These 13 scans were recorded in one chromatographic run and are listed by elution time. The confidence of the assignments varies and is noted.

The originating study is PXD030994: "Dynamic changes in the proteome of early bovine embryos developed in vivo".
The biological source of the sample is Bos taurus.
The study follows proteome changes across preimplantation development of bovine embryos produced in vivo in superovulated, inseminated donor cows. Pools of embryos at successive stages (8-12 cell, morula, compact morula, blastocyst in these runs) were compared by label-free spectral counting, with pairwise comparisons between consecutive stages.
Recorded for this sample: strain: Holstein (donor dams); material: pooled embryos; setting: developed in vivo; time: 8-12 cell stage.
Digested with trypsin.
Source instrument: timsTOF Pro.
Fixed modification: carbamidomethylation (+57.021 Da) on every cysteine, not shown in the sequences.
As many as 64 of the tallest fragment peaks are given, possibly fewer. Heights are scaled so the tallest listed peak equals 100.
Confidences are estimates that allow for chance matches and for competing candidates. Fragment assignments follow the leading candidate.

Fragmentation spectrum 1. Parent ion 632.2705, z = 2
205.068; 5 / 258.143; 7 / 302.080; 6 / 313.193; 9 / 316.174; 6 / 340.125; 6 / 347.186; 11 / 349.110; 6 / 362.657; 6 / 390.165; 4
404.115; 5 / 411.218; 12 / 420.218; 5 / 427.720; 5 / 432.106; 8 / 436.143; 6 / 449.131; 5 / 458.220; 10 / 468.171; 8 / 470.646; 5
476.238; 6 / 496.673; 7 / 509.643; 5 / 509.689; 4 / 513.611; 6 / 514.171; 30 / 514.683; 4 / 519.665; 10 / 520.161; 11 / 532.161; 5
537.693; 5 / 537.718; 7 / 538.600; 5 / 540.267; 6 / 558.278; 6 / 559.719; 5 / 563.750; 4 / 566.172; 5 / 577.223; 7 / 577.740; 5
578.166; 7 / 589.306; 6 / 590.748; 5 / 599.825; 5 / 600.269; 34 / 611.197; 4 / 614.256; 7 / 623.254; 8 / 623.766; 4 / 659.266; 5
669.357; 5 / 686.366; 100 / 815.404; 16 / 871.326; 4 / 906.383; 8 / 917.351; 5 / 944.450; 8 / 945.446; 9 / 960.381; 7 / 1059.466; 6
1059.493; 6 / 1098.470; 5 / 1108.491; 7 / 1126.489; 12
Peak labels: y3 +AEK = 347.186, y4 +E = 476.238, y5 +L = 589.306, y6 +P = 686.366, y7 +E = 815.404, y8 +E = 944.450, y9 +D = 1059.493, b2 +M[Oxidation]G = 205.068, b4 +DE = 449.131, b5 +E = 578.166, b8 +PLE = 917.351, y2-H2O = 258.143, y4-H2O = 458.220, y6-NH3 = 669.357, y10-H2O = 1098.470, b3-H2O = 302.080, b5-CH4SO = 514.171, p-CH4SO^2 = 600.269, p-H2O^2 = 623.254, p-NH3^2 = 623.766, int(PLEA) = 411.218, int(PLEAE) = 540.267, y8 13C = 945.446
Leading candidate: M[Oxidation]GDEEPLEAEK (0.99)
Elemental formula: C51H82N12O23S | Share of listed intensity explained: 55% | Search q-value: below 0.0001 | Source protein: Paralemmin 3 (PALM3, A0A3Q1LZW1) | Protein positions: 546-556 | Order not fixed by the main ion series: M1-G2, A9-K11

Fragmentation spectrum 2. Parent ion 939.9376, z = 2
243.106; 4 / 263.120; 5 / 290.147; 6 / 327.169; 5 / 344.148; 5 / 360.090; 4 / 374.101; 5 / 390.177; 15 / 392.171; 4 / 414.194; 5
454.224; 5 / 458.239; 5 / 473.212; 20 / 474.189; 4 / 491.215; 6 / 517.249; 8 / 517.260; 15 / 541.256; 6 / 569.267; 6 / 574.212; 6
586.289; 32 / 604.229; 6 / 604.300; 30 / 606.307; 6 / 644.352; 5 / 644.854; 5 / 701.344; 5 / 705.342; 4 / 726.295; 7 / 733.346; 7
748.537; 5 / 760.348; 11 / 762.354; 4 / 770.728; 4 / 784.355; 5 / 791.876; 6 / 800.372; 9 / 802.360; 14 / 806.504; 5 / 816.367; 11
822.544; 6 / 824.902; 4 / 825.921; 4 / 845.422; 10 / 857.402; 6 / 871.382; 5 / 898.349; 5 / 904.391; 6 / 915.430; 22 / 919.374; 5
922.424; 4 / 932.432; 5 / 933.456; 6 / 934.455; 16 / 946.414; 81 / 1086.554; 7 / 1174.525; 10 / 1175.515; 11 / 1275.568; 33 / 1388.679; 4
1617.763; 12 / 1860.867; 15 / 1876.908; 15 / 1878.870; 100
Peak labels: y2 +DR = 290.147, y5 +GGI = 517.260, y7 +NE = 760.348, y9 +GE = 946.414, y11 +DI = 1174.525, y12 +T = 1275.568, y13 +L = 1388.679, y15 +QT = 1617.763, b3 +FNQ = 390.177, b4 +T = 491.215, b5 +L = 604.300, b6 +T = 705.342, b8 +DI = 933.456, y8-H2O = 871.382, y15-H2O^2 = 800.372, y16-H2O^2 = 857.402, b4-H2O = 473.212, b4-NH3 = 474.189, b5-H2O = 586.289, b7-H2O = 802.360, p = 1878.870, int(NQ) = 243.106, int(IGEN) = 414.194
Leading candidate: FNQTLTDIGENEGGIDR (0.99)
Elemental formula: C78H123N23O31 | Share of listed intensity explained: 60% | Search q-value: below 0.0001 | Order not fixed by the main ion series: F1-N2, D7-I8, G9-E10, N11-E12, G13-I15, D16-R17

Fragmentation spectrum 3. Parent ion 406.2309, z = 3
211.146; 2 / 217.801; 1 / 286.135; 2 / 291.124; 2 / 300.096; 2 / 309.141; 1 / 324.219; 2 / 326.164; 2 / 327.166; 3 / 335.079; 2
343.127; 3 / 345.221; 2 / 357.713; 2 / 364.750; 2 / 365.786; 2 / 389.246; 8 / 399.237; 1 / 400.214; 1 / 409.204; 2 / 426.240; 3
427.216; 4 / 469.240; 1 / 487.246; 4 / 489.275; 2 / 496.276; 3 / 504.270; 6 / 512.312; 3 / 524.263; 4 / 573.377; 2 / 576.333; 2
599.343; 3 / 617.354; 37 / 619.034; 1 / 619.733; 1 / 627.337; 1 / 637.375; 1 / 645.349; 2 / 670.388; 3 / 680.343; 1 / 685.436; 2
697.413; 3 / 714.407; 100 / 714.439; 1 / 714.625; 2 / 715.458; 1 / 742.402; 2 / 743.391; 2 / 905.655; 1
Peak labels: y3 +LEK = 389.246, y5 +VE = 617.354, y6 +P = 714.407, y5-H2O = 599.343
Leading candidate: LELFPVELEK (0.35)

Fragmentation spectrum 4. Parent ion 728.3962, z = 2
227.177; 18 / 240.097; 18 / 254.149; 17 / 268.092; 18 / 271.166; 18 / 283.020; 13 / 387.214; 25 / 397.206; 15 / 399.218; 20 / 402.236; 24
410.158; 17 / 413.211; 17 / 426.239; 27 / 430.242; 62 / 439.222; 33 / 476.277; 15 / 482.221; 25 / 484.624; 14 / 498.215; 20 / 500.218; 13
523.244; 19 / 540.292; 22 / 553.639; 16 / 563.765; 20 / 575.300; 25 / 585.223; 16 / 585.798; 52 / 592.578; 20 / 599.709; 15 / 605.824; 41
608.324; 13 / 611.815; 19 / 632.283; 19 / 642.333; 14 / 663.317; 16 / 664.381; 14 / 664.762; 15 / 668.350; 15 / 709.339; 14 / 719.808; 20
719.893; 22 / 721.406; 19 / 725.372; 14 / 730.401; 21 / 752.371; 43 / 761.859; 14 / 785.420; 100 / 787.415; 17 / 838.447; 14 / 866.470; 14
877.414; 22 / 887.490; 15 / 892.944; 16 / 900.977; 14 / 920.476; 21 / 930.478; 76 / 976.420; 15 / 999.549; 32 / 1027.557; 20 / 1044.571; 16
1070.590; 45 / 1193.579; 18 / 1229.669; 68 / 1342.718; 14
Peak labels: y3 +WPK = 430.242, y8 = 999.549, y9 +A = 1070.590, b8 = 785.420, y3-NH3 = 413.211, y4-H2O = 540.292, y11-H2O^2 = 605.824, b5-H2O = 439.222, p-NH3^2 = 719.893
Leading candidate: NLGTATLNIQWPK (0.90)
Elemental formula: C66H106N18O19 | Share of listed intensity explained: 25% | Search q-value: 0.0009 | Source protein: Integrin alpha-6 (ITGA6, E1BFQ6) | Protein positions: 884-896 | Order not fixed by the main ion series: N1-T4, T6-N8, I9-Q10, W11-K13

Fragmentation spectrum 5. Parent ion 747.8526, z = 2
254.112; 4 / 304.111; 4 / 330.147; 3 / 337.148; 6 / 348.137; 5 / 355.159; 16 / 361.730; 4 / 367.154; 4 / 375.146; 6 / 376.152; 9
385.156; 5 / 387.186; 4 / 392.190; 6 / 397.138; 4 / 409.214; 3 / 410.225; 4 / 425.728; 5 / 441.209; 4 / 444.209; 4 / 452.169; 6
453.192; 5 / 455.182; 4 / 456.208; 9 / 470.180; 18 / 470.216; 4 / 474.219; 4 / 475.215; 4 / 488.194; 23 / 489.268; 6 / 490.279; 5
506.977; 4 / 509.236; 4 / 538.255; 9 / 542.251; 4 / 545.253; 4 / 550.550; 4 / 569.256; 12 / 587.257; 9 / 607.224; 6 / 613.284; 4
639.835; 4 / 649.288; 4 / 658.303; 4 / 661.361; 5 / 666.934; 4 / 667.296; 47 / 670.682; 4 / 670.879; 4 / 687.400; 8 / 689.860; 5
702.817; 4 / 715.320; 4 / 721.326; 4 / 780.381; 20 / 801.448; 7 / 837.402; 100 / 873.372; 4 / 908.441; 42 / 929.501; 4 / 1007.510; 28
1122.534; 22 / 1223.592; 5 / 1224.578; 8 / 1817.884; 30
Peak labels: y3 +SFR = 409.214, y4 +E = 538.255, y5 +E = 667.296, y6 +L = 780.381, y7 +G = 837.402, y8 +A = 908.441, y9 +V = 1007.510, y10 +D = 1122.534, y11 +T = 1223.592, b5 = 488.194, b6 +V = 587.257, b7 +A = 658.303, b8 +G = 715.320, y3-NH3 = 392.190, y5-H2O = 649.288, b3-H2O = 254.112, b4-H2O = 355.159, b5-H2O = 470.180, b6-H2O = 569.256, int(STD) = 304.111, int(ASTD) = 375.146, int(TDVA) = 387.186
Leading candidate: [Acetyl]-AASTDVAGLEESFR (0.99)
Elemental formula: C63H99N17O25 | Share of listed intensity explained: 63% | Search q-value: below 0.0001 | Source protein: Tubulin polymerization-promoting protein family member 3 (TPPP3, Q3ZCC8) | Protein positions: 2-15 | Order not fixed by the main ion series: A1-S3, S12-R14

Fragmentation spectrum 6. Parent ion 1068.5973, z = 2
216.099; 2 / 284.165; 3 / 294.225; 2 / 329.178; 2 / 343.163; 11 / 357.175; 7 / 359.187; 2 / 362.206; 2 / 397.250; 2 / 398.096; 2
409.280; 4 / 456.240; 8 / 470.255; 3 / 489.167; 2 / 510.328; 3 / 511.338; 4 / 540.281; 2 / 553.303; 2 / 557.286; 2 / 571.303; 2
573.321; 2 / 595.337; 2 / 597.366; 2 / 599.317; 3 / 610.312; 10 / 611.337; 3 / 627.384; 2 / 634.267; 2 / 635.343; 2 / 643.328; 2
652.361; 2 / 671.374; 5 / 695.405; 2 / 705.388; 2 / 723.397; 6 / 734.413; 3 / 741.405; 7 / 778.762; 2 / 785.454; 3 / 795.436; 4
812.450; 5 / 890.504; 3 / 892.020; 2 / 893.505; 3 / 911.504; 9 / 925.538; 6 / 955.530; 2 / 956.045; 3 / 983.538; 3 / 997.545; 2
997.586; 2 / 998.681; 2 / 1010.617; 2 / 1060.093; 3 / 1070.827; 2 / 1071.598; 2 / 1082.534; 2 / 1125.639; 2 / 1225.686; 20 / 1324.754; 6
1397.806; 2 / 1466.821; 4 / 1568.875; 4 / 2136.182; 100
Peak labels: y2 +HK = 284.165, y3 +I = 397.250, y4 +I = 510.328, y5 +S = 597.366, y8 +SLQ = 925.538, y11 +TQA = 1225.686, y12 +V = 1324.754, y14 +AA = 1466.821, y17^2 +VLT = 890.504, b3 +INE = 357.175, b4 +V = 456.240, b7 +LTA = 741.405, b8 +A = 812.450, b9 +V = 911.504, b6-H2O = 652.361, b7-H2O = 723.397, b8-NH3 = 795.436, b9-H2O = 893.505, a3 = 329.178, p-NH3^2 = 1060.093, p = 2136.182
Leading candidate: INEVLTAAVTQASLQSIIHK (0.90)
Elemental formula: C94H162N26O30 | Share of listed intensity explained: 64% | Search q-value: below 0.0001 | Source protein: WW domain-containing adapter protein with coiled-coil (WAC, A0AAA9SXX9) | Protein positions: 386-405 | Order not fixed by the main ion series: I1-E3, L5-T6, T10-A12, S13-Q15, H19-K20

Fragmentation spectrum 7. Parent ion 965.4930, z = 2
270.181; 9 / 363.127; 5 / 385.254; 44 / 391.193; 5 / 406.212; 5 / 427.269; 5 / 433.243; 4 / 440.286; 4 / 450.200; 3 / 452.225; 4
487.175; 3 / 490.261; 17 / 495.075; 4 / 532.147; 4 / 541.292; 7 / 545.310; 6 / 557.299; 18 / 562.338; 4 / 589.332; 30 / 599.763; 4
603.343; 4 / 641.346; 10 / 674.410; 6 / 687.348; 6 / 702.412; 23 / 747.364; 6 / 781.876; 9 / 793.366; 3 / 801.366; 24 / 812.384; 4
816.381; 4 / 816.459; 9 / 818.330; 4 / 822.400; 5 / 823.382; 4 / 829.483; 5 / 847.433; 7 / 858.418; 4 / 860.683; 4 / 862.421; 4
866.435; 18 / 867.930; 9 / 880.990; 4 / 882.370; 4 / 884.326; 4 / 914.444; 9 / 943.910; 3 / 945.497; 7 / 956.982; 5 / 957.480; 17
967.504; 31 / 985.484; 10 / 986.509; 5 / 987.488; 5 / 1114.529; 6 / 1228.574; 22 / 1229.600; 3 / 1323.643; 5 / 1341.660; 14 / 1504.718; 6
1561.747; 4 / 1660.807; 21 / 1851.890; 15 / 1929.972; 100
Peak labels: y3 +PLR = 385.254, y5 +GD = 557.299, y7 +DE = 801.366, y8 +I = 914.444, y9 +A = 985.484, y10 +E = 1114.529, y11 +N = 1228.574, y12 +I = 1341.660, y13 +Y = 1504.718, y14 +G = 1561.747, y15 +V = 1660.807, y16^2 +A = 866.435, b3 +VVA = 270.181, b6 +VGY = 589.332, b7 +I = 702.412, b8 +N = 816.459, b9 +E = 945.497, y12-H2O = 1323.643, y15-NH3^2 = 822.400, p-NH3^2 = 956.982, p = 1929.972, int(YIN) = 391.193, int(VGYI) = 433.243
Leading candidate: VVAVGYINEAIDEGDPLR (0.99)
Elemental formula: C85H136N22O29 | Share of listed intensity explained: 60% | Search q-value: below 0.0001 | Source protein: IQ motif containing GTPase activating protein 2 (IQGAP2, A0AAA9TLU6) | Protein positions: 458-475 | Order not fixed by the main ion series: D12-E13, G14-D15, P16-R18

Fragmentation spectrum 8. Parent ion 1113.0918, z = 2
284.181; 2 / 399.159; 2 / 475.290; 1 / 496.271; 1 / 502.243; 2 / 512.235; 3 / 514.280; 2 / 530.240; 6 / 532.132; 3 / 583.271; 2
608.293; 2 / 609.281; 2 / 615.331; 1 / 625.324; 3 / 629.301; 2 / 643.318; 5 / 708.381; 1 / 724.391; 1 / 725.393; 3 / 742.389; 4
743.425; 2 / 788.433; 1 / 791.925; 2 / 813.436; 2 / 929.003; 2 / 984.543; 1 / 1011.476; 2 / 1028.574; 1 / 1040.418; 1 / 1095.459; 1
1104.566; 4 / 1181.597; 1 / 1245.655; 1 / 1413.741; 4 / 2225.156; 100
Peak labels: y7 = 788.433, y15^2 = 791.925, b5 = 530.240, b6 +L = 643.318, b7 +V = 742.389, b8 +A = 813.436, b5-H2O = 512.235, b12-H2O = 1181.597, a5 = 502.243, a6 = 615.331, p-NH3^2 = 1104.566, p = 2225.156
Leading candidate: EELSALVAPAFAHTSQVLVDK (0.60)

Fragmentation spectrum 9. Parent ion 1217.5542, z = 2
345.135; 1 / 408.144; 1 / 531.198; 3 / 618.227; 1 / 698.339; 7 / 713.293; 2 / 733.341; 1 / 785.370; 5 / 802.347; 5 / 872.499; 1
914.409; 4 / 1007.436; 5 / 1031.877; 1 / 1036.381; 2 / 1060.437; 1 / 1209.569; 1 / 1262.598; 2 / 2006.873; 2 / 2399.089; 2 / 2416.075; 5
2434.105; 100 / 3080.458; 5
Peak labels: y6 = 698.339, y7 +S = 785.370, y8 +E = 914.409, b3 +SQE = 345.135, b5 +GE = 531.198, b6 +S = 618.227, b8 +IA = 802.347, b10 +EE = 1060.437, b7-H2O = 713.293, p = 2434.105
Leading candidate: SQEGESIAEEISFLESPNPENK (0.90)
Elemental formula: C103H160N26O42 | Share of listed intensity explained: 82% | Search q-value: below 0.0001 | Source protein: Protein sel-1 homolog 1 (SEL1L, F1MGJ5) | Protein positions: 81-102 | Order not fixed by the main ion series: S1-E3, G4-E5, I7-A8, I11-L14, P17-K22

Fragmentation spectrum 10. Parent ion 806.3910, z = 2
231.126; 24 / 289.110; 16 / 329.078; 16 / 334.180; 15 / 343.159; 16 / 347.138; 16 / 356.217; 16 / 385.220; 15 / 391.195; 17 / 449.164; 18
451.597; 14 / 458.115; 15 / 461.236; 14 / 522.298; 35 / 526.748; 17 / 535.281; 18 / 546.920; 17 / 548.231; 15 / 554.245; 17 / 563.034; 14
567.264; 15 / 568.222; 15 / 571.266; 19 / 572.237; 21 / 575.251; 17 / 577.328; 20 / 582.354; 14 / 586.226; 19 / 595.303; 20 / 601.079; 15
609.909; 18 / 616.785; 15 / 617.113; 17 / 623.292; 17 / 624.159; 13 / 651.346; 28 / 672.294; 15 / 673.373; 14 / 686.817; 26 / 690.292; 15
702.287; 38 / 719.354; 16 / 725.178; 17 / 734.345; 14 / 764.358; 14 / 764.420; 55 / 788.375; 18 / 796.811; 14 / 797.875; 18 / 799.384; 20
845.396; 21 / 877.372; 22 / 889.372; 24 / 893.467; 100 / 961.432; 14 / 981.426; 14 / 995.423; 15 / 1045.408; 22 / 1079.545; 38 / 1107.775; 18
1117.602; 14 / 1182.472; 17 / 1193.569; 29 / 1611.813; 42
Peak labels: y4 = 522.298, y5 +E = 651.346, y6 +L = 764.420, y7 +E = 893.467, y8 +W = 1079.545, y9 +N = 1193.569, b8 = 961.432, b6-NH3 = 702.287, p-NH3^2 = 797.875
Leading candidate: AAFENWELEVTFR (0.90)
Elemental formula: C75H106N18O22 | Share of listed intensity explained: 27% | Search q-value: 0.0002 | Source protein: Lectin, mannose binding 1 (LMAN1, F1ME46) | Protein positions: 157-169 | Order not fixed by the main ion series: A1-E4, V10-R13

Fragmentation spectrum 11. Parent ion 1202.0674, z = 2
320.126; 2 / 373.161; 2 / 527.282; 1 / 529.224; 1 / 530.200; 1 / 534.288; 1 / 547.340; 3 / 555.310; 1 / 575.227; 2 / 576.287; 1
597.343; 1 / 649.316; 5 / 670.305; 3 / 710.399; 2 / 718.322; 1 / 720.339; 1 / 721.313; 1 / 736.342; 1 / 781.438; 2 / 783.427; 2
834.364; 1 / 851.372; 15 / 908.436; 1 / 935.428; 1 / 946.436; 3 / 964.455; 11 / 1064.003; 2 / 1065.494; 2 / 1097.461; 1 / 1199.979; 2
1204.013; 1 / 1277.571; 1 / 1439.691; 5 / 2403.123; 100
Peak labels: y5 = 547.340, y6 +Y = 710.399, y7 +A = 781.438, y13 = 1439.691, y13^2 = 720.339, y17^2 = 935.428, y20^2 +SGL = 1064.003, b5 = 534.288, b6 +D = 649.316, b7 +S = 736.342, b8 +D = 851.372, b9 +I = 964.455, b12 +PES = 1277.571, b7-H2O = 718.322, b9-H2O = 946.436, p = 2403.123
Leading candidate: YLSGLDSDIPESDTEAYLSSLK (0.90)
Elemental formula: C105H163N23O41 | Share of listed intensity explained: 86% | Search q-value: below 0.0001 | Source protein: Ropporin-1-like protein (ROPN1L, Q3T024) | Protein positions: 174-195 | Order not fixed by the main ion series: Y1-L2, S3-L5, P10-S12, D13-E15, L18-K22

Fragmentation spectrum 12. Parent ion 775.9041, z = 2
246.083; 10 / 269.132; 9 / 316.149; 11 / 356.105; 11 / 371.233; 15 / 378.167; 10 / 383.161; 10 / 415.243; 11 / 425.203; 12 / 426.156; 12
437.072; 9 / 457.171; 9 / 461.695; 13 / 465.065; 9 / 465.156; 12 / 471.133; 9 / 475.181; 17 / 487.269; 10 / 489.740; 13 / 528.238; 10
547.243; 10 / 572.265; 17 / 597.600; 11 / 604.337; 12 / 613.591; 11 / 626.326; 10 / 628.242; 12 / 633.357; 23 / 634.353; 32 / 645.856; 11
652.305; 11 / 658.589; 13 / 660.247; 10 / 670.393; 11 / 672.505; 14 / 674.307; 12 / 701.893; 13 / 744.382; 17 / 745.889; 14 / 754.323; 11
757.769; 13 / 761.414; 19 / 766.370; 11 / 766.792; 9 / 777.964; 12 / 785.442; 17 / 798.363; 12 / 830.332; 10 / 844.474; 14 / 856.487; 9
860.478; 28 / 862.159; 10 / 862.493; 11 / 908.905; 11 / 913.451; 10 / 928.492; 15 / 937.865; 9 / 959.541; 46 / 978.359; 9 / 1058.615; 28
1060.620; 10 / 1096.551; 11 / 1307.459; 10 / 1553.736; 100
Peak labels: y5 = 633.357, y6 +Q = 761.414, y7 +V = 860.478, y8 +V = 959.541, y9 +V = 1058.615, y6-NH3 = 744.382, b4-H2O = 475.181
Leading candidate: EDFTVVVQPFLEK (0.90)
Elemental formula: C73H111N15O22 | Share of listed intensity explained: 19% | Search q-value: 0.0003 | Source protein: Phospholipase B1, membrane-associated (PLB1, A0A3Q1LV96) | Protein positions: 624-636 | Order not fixed by the main ion series: E1-T4, P9-K13

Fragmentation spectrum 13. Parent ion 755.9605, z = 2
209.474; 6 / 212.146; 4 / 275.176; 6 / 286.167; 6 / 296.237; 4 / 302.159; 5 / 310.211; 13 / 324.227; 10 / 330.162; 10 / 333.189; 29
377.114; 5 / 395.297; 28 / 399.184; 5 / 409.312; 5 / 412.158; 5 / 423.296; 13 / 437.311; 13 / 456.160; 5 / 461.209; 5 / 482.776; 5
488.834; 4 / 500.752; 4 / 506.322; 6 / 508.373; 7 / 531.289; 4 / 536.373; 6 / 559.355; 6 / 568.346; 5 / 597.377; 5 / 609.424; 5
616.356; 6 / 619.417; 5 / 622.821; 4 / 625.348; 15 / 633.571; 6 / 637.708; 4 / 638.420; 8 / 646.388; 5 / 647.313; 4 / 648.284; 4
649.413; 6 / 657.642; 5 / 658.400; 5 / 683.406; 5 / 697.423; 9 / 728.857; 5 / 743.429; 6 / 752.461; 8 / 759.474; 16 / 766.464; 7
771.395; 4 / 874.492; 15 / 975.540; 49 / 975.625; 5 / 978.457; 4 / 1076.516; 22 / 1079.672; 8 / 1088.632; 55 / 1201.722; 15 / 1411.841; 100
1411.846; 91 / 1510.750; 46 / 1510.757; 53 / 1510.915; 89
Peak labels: y2 +WK = 333.189, y4 +LL = 559.355, y5 +S = 646.388, y6 +L = 759.474, y7 +D = 874.492, y8 +T = 975.540, y9 +L = 1088.632, y10 +L = 1201.722, y12 +PL = 1411.846, b3 +VPL = 310.211, b4 +L = 423.296, b5 +L = 536.373, b7 +TD = 752.461, y12-H2O^2 = 697.423, b6-H2O = 619.417, a4 = 395.297, p = 1510.915, int(PLL) = 324.227, int(LTD) = 330.162, int(PLLL) = 437.311
Leading candidate: VPLLLTDLSLLWK (0.99)
Elemental formula: C74H123N15O18 | Share of listed intensity explained: 52% | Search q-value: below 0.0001 | Source protein: Trafficking protein particle complex subunit 8 (TRAPPC8, A0A3Q1N5L8) | Protein positions: 767-779 | Order not fixed by the main ion series: P2-L3, W12-K13